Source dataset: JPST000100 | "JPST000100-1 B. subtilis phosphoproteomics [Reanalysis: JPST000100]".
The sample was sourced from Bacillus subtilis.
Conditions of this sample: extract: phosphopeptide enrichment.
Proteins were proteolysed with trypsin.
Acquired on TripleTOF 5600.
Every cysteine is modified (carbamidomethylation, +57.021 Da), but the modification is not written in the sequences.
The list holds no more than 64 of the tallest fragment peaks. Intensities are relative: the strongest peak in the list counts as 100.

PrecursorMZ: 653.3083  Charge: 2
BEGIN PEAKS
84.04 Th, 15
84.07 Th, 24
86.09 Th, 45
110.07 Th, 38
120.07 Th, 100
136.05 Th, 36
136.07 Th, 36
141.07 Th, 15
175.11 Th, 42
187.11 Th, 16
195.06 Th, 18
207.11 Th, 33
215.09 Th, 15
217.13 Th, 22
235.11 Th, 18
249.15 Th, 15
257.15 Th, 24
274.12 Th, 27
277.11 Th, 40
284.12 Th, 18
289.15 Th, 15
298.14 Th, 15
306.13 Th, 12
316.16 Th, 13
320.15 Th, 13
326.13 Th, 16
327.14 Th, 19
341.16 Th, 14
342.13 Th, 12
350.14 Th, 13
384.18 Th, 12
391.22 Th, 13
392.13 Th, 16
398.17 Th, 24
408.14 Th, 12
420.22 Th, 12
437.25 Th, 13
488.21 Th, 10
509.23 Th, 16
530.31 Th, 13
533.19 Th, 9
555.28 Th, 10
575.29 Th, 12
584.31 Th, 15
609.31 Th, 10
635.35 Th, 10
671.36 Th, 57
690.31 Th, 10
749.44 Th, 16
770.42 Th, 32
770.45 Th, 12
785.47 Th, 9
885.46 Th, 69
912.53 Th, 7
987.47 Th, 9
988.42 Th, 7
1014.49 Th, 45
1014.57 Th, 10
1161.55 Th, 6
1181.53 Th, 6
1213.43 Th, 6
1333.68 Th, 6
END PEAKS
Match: GSFEDVSFYVR 0.99
Chemical formula: C60H84N14O19
Calculated mass: 1304.6037 Da
Error: -1.3 ppm
Bonds covered: 7 of 10
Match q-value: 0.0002
Protein: Ribose import ATP-binding protein RbsA (rbsA, P36947)
Residues: 265-275
Protein's organism: Bacillus subtilis
Explained peaks: 274.12 is b3-18, 420.22 is y3-17, 437.25 is y3, 584.31 is y4, 671.36 is y5, 770.42 is y6, 885.46 is y7, 1014.49 is y8, 1161.55 is y9